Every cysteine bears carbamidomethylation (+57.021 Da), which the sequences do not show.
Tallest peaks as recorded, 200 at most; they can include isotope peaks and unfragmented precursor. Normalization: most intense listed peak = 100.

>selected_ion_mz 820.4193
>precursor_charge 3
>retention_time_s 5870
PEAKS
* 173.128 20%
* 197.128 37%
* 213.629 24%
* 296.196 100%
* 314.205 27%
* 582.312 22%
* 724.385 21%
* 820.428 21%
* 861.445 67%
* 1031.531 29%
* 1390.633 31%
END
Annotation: 296.196 is b3-H2O, 861.445 is y8, 197.128 is b2-H2O, 1390.633 is y13, 1031.531 is y10, 314.205 is b3, 582.312 is y5, 724.385 is y7
ID: LTVISLQQWEDDAVHAAAHQAR (very likely, 90%)
Calculated mass: 2458.2353 Da | Matched intensity: 84% | Bond coverage: 6 of 21 | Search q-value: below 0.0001 | Source protein: Fe-S cluster assembly protein SufD (sufD, A0A4Y4B7K7) | Precursor neutral mass: 2458.236 Da | Stretches of unproven order: L1-V3, I4-W9, E10-D12, A13-V14, A18-R22

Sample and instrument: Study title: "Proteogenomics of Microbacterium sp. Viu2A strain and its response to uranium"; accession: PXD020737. Material from Microbacterium sp. was analysed. Proteolytic enzyme: trypsin. Data acquired on Q Exactive HF.